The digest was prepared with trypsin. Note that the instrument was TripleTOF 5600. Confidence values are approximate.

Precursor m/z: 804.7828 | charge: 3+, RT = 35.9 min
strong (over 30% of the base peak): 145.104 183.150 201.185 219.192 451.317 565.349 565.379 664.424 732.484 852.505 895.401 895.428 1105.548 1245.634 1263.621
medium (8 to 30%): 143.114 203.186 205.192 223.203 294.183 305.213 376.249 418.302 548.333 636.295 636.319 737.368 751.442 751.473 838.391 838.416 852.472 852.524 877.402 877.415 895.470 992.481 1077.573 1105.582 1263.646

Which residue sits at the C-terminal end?
That is lysine (K).

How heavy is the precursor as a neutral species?
2411.327 Da; that is (m/z − 1.00728) times 3.

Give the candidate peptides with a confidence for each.
[iTRAQ8plex]-SEDTTGPITGLALTSVNK[iTRAQ8plex]
Confidence: very high

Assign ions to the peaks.
895.428 b6, 451.317 y1, 1245.634 b10-H2O, 664.424 y3, 852.505 y5, 751.473 y4, 636.319 b3, 305.213 cleaved tag, 737.368 b4, 992.481 b7, 838.416 b5, 877.415 b6-H2O, 1105.582 b8, 1263.646 b10, 548.333 y2-NH3